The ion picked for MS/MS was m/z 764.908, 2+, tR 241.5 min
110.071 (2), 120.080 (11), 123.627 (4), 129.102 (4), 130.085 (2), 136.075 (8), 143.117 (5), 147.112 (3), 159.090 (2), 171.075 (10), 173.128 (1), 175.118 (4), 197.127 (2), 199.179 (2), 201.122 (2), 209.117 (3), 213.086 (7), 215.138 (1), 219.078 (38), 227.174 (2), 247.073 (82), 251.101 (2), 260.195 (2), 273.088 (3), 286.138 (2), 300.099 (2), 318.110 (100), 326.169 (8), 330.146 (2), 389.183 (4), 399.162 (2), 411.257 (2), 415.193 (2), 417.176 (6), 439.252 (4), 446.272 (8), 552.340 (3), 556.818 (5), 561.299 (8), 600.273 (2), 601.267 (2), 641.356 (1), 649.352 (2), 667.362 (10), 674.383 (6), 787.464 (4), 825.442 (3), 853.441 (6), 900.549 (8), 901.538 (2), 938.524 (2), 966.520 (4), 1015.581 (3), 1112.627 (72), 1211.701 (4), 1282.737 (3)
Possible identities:
* DMAVPDLLLDWLK: almost certain, 99%
Modifications: none | Molecular formula: C71H113N15O20S | Theoretical neutral mass: 1527.8007 Da | Explained intensity: 82% | Cleavages seen: 11 of 12 | Measured neutral mass: 1527.801 Da
Peak identities:
| m/z | ion |
|---|---|
| 318.110 | b3+ |
| 247.073 | b2+ |
| 1112.627 | y9+ |
| 219.078 | a2+ |
| 667.362 | internal PDLLLD |
| 446.272 | y3+ |
| 561.299 | y4+ |
| 900.549 | y7+ |
| 326.169 | internal PDL |
| 213.086 | internal PD |
| 674.383 | y5+ |
| 417.176 | b4+ |
| 556.818 | y9++ |
| 439.252 | internal PDLL |
| 129.102 | y1-H2O+ |
| 1211.701 | y10+ |
| 389.183 | a4+ |
| 787.464 | y6+ |
| 1015.581 | y8+ |
| 147.112 | y1+ |
| 1282.737 | y11+ |
| 552.340 | internal PDLLL |
| 260.195 | y2+ |
| 159.090 | imm W |
| 199.179 | internal LL-CO |
| 130.085 | y1-NH3+ |
| 300.099 | b3-H2O+ |
| 197.127 | internal VP |
| 415.193 | internal LDW |
| 227.174 | internal LL |

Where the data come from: The sample was sourced from Phormidium sp. OSCR. The sample: material: cell pellet; treatment: 13C-bicarbonate (2% 13C); setting: stirred photobioreactor, 16:8 h light:dark. Peptides were generated by digestion with trypsin. MS2 spectra: HCD, acquired on Q Exactive.